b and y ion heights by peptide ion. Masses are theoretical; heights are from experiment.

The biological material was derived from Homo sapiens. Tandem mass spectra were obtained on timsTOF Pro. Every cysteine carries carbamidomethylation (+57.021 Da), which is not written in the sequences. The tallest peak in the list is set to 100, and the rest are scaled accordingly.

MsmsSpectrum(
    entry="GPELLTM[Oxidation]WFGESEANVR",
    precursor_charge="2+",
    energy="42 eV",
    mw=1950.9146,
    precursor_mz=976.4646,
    mass=[284.124, 388.230, 397.208, 459.267, 510.292, 588.310, 611.340, 675.342, 804.385, 861.406, 1091.523, 1148.545, 1277.587, 1341.589, 1442.637, 1555.721, 1564.699],
    rel=[25, 67, 49, 40, 54, 26, 70, 30, 44, 100, 85, 25, 44, 20, 23, 20, 21],
    label=["b3", "y3", "b4", "y4", "b5", "y5", "b6", "y6", "y7", "y8", "b9", "b10", "b11", "y11", "y12", "y13", "b14"]
)

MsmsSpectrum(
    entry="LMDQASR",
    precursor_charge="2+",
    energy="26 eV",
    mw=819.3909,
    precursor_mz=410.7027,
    mass=[262.151, 333.188, 360.159, 461.247, 559.254, 576.274, 707.314],
    rel=[33, 49, 31, 67, 31, 100, 95],
    label=["y2", "y3", "b3", "y4", "b5", "y5", "y6"]
)

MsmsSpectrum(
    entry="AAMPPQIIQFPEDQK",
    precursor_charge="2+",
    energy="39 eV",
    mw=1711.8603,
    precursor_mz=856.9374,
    mass=[390.198, 519.241, 596.286, 616.294, 709.370, 763.362, 822.454, 891.421, 950.513, 1004.505, 1245.647, 1342.700, 1439.753],
    rel=[83, 100, 61, 36, 82, 56, 50, 94, 33, 54, 67, 66, 91],
    label=["y3", "y4", "b6", "y5", "b7", "y6", "b8", "y7", "b9", "y8", "y10", "y11", "y12"]
)

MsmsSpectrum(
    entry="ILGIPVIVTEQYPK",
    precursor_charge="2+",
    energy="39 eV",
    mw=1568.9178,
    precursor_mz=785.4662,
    mass=[227.175, 244.166, 284.197, 397.281, 407.229, 535.287, 593.402, 664.330, 706.486, 765.378, 864.446, 977.530, 1076.599, 1163.703, 1173.651, 1343.757, 1456.841],
    rel=[22, 42, 64, 23, 15, 20, 27, 21, 17, 34, 21, 36, 22, 20, 100, 17, 16],
    label=["b2", "y2", "b3", "b4", "y3", "y4", "b6", "y5", "b7", "y6", "y7", "y8", "y9", "b11", "y10", "y12", "y13"]
)

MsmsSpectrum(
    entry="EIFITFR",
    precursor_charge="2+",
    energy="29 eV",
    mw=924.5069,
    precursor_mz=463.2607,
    mass=[322.187, 390.202, 423.235, 536.319, 683.388, 796.472],
    rel=[19, 8, 38, 15, 100, 12],
    label=["y2", "b3", "y3", "y4", "y5", "y6"]
)

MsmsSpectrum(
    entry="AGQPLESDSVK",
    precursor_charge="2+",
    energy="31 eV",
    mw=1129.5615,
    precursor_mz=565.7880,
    mass=[257.124, 333.213, 535.272, 596.304, 664.315, 777.399, 874.452, 1059.532],
    rel=[27, 80, 63, 67, 49, 86, 100, 81],
    label=["b3", "y3", "y5", "b6", "y6", "y7", "y8", "y10"]
)

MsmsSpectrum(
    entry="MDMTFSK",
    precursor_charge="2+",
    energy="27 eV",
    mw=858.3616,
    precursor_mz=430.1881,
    mass=[234.145, 247.075, 378.115, 381.213, 482.261, 613.301, 728.328],
    rel=[59, 60, 76, 78, 79, 86, 100],
    label=["y2", "b2", "b3", "y3", "y4", "y5", "y6"]
)